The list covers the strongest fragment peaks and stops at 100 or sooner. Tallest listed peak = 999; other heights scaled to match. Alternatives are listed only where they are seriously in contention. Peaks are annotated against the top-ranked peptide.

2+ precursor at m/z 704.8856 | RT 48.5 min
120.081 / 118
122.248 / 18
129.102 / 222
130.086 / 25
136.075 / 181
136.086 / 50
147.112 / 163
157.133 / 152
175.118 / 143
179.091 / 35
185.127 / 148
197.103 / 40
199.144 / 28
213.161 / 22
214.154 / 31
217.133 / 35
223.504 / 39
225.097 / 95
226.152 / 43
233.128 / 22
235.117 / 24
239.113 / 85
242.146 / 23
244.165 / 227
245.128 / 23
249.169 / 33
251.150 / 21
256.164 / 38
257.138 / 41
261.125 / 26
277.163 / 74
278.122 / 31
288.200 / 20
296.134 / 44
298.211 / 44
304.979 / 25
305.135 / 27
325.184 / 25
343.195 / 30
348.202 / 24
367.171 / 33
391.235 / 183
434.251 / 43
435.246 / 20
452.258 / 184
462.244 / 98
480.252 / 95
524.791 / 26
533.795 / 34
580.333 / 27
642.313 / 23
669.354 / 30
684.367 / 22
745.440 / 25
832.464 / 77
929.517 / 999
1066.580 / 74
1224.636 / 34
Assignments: y9 = 929.517, a5 = 452.258, a2 = 157.133, b2 = 185.127, y1 = 175.118, b5-H2O = 462.244, int SH = 225.097, b5 = 480.252, y8 = 832.464, y10 = 1066.580, int ASH = 296.134, int SH-CO = 197.103, b3 = 256.164, y10^2+ = 533.795, y12 = 1224.636, int ASH-H2O = 278.122, b4 = 343.195, y10-H2O^2+ = 524.791, b4-H2O = 325.184, y7 = 745.440, int HP = 235.117, int LM = 245.128, y2 = 288.200
Interpretation: AIASHPSAALMALR
Conf.: very strong
Elemental formula: C61H105N19O17S | Theoretical neutral mass: 1407.7657 Da | Backbone bonds with an ion: 8 of 13 | From protein: AT-rich interactive domain-containing protein 2 (Arid2, E9Q7E2) | Location: 1726-1739

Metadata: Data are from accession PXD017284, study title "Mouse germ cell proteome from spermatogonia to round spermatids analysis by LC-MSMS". The analysed material came from Mus musculus. Sample conditions: material: male germ cells; fraction: fraction 5. Digest: trypsin. The instrument was Q Exactive HF, and the fragmentation method was HCD.